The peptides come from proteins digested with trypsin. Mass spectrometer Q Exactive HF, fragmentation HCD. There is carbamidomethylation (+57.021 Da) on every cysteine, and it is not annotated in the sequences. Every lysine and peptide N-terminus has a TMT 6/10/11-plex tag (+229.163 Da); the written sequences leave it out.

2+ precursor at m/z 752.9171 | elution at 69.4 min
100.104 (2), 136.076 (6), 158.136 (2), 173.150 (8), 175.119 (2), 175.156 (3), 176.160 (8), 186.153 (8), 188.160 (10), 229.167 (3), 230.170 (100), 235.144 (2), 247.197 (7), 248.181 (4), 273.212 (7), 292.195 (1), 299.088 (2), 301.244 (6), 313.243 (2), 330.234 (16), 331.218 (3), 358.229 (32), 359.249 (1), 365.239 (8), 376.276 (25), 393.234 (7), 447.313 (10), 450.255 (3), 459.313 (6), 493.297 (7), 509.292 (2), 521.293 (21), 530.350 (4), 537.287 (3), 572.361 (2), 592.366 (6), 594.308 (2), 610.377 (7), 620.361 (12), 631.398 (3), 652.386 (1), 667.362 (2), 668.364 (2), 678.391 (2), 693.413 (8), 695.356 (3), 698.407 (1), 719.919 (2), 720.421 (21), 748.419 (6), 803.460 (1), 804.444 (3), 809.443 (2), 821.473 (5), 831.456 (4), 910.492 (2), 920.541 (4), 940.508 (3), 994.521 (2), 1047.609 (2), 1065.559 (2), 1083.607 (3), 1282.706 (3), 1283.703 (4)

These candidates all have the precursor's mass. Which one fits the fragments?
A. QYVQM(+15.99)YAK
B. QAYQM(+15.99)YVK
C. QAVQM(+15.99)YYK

Best fit: A

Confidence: almost certain, 99%
Matched peaks: 376.276 = y_1 | 447.313 = y_2 | 610.377 = y_3 | 358.229 = b_1 | 521.293 = b_2 | 620.361 = b_3 | 748.419 = b_4 | 359.249 = y_1-NH3 | 693.413 = y_4-CH4SO | 821.473 = y_5-CH4SO | 920.541 = y_6-CH4SO | 1083.607 = y_7-CH4SO | 831.456 = b_5-CH4SO | 994.521 = b_6-CH4SO | 1065.559 = b_7-CH4SO | 330.234 = a_1 | 493.297 = a_2 | 592.366 = a_3 | 720.421 = a_4 | 136.076 = Y immonium | 230.170 = cleaved tag